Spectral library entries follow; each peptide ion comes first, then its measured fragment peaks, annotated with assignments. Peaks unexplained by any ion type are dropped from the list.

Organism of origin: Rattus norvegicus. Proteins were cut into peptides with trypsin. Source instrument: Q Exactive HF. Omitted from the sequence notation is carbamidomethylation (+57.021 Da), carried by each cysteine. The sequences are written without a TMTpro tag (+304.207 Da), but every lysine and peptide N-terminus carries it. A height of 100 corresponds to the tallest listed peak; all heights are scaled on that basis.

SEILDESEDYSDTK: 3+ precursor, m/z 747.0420
#1 136.076 : 62 Y immonium
#2 199.071 : 8 internal ES-H2O
#3 217.082 : 16 internal ES
#4 229.118 : 11 internal LD
#5 245.077 : 21 internal DE
#6 251.103 : 15 internal YS
#7 305.214 : 19 whole tag
#8 314.098 : 13 internal DES-H2O
#9 332.109 : 22 internal DES
#10 451.320 : 56 y1
#11 521.289 : 39 b2
#12 552.368 : 51 y2
#13 606.379 : 11 a3
#14 634.373 : 100 b3
#15 649.383 : 9 y3-H2O
#16 667.395 : 42 y3
#17 736.417 : 13 y4-H2O
#18 754.427 : 72 y4
#19 862.484 : 72 b5
#20 917.494 : 15 y5
#21 963.533 : 6 a6
#22 991.528 : 42 b6
#23 1032.524 : 10 y6
#24 1060.549 : 13 b7-H2O
#25 1078.559 : 10 b7
#26 1207.601 : 7 b8
#27 1322.629 : 34 b9
Match probability: 99%